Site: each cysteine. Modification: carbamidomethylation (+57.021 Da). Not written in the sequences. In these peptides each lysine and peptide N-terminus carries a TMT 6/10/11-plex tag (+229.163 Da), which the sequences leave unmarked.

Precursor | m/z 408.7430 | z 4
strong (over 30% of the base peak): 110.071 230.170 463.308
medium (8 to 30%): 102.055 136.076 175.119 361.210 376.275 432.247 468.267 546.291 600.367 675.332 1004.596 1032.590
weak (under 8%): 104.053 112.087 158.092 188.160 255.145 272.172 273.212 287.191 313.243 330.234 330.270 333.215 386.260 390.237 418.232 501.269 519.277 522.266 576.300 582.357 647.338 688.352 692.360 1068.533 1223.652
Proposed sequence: MANEKHSK
Estimated probability: 99%
PTMs: only the fixed ones
Monoisotopic mass: 1630.9433 Da
Matched intensity: 70%
Neutral mass: 1630.943 Da
Residues whose order the peaks leave open: none
Annotation: 230.170 (tag ion) | 110.071 (immonium H) | 463.308 (y2) | 376.275 (y1) | 546.291 (b3) | 1004.596 (a5) | 432.247 (b2) | 361.210 (b1) | 1032.590 (b5) | 102.055 (immonium E) | 600.367 (y3) | 675.332 (b4) | 104.053 (immonium M) | 647.338 (a4) | 333.215 (a1) | 582.357 (y3-H2O)

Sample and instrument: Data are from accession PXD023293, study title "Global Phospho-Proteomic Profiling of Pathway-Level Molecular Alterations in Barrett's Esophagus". The sample is from Homo sapiens. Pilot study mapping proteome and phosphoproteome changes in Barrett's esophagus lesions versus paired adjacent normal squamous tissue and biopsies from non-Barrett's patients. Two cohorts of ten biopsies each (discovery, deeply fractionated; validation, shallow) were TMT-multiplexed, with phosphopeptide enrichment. Sample details: material: esophageal biopsy; multiplexed: Barrett's esophagus, paired adjacent normal and non-Barrett's control biopsies. Digestion: trypsin. Measured on Q Exactive HF-X. Fragment peaks have been charge-reduced to 1+ wherever their charge could be determined.